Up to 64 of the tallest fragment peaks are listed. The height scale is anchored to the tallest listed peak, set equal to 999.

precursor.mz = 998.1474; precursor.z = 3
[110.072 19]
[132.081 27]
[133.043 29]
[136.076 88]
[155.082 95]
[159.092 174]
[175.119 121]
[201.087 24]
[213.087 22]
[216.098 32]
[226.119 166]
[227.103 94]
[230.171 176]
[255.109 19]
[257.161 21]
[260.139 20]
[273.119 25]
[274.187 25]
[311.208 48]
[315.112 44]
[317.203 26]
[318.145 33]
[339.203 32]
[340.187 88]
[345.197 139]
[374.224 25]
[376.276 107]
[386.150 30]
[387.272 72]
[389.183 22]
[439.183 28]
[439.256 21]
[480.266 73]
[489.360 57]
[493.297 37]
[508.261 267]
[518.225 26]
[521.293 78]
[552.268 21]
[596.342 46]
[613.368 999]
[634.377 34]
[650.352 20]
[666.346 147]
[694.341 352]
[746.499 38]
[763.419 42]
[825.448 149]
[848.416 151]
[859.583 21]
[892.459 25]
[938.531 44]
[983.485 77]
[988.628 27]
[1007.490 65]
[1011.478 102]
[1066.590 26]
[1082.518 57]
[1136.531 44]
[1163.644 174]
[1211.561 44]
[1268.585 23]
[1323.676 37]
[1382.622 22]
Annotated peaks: immonium C(cam) at 133.043; immonium Y at 136.076; internal PG at 155.082; immonium W at 159.092; y1 at 175.119; internal AE at 201.087; internal PD at 213.087; internal NT at 216.098; internal PGA at 226.119; internal PE at 227.103; cleaved tag at 230.171; internal GNT-H2O at 255.109; y2-NH3 at 257.161; internal GNT at 273.119; y2 at 274.187; internal C[+57.0215]PG at 315.112; a1 at 317.203; internal PGY at 318.145; internal PGAL at 339.203; internal PEI at 340.187; b1 at 345.197; internal C[+57.0215]PGA at 386.150; y3 at 387.272; internal PGYA at 389.183; internal PDPE at 439.183; internal PEIV at 439.256; a2 at 480.266; b2 at 508.261; internal PGYAE at 518.225; internal PDPEI at 552.268; y5-NH3 at 596.342; y5 at 613.368; a3 at 666.346; b3 at 694.341; y7 at 825.448; b5 at 848.416; y8 at 938.531; a6 at 983.485; b6 at 1011.478; y10 at 1066.590; b7 at 1082.518; y11 at 1163.644; b8 at 1211.561; b9 at 1268.585; y12 at 1323.676; b10 at 1382.622
Best match: [+229.1629]-DYWPGYAEGNTWC[+57.0215]PGALPDPEIVR (confident)
Modifications: a TMT 6/10/11-plex tag on the N-terminus and carbamidomethylation on C13
Chemical formula: C134[13C]4H195N32[15N]O40S
Calculated mass: 2991.4064 Da
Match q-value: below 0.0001
Protein match: Nebulin-related-anchoring protein (Nrap, Q80XB4)
Organism: Mus musculus
Stretches of unproven order: P4-G5, T11-W12, G15-A16, P18-D19, P20-E21
Apparently also in the isolation window: [+229.1629]-SGFIEEDELGSILK[+229.1629], 2+, precursor 998.06. Ions: b2 at 374.224; y1 at 376.276; y2 at 489.360; b3 at 521.293; b4 at 634.377; y5 at 746.499; b5 at 763.419; y6 at 859.583; b6 at 892.459; y7 at 988.628; b7 at 1007.490; b8 at 1136.531

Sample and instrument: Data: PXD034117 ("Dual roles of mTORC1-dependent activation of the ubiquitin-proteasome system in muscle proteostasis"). Species sampled: Mus musculus. Conditions of this sample: material: skeletal muscle. Proteins were subjected to digestion with trypsin. MS instrument: Q Exactive HF.